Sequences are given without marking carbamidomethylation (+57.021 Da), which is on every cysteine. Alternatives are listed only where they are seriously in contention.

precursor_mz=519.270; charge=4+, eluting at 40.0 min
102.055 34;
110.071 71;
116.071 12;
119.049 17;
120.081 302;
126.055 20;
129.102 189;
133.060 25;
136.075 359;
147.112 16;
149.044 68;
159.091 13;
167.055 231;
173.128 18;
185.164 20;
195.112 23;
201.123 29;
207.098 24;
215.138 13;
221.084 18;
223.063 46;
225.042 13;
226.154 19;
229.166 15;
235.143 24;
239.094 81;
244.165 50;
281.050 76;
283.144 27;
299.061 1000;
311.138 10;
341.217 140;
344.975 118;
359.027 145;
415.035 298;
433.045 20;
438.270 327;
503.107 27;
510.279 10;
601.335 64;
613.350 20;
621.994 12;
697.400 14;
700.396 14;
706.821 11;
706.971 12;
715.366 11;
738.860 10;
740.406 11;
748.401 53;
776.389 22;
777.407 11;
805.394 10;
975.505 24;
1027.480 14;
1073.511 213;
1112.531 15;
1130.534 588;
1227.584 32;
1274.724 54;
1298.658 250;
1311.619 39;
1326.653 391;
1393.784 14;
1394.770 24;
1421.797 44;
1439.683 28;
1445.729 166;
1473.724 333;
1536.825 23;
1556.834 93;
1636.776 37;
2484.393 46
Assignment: SRGLRVCEDGPVFYPPPK
ID confidence: 99%
Modified residues: only the fixed ones
Elemental formula: C93H144N26O26S
Calculated mass: 2073.0466 Da
Bonds covered: 9 of 17
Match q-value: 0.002
Taxon: Homo sapiens
Peak assignments: 102.055 [imm E] | 120.081 [imm F] | 129.102 [y1-H2O] | 136.075 [imm Y] | 147.112 [y1] | 195.112 [internal-PP] | 226.154 [y2-H2O] | 244.165 [y2] | 283.144 [internal-FY-CO] | 311.138 [internal-FY] | 341.217 [y3] | 438.270 [y4] | 601.335 [y5] | 748.401 [y6] | 1073.511 [b9] | 1112.531 [b10-H2O] | 1130.534 [b10] | 1227.584 [b11] | 1298.658 [a12] | 1326.653 [b12] | 1445.729 [a13] | 1473.724 [b13] | 1636.776 [b14]

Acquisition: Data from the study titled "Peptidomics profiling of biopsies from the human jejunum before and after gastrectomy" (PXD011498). Species sampled: Homo sapiens. Biopsies were homogenised in 6 M guanidine HCl, proteins were precipitated with 80% acetonitrile, and peptides were cleaned by HLB micro-elution SPE, then reduced and alkylated. Nano/normal-flow LC-MS/MS ran on a Q Exactive Plus with data-dependent acquisition; peptides were identified in Peaks. Sample conditions: material: jejunum biopsy tissue; extract: peptides, guanidine HCl homogenate, acetonitrile precipitation, HLB solid phase extraction, reduced and alkylated. Digestion protocol: none (no protease).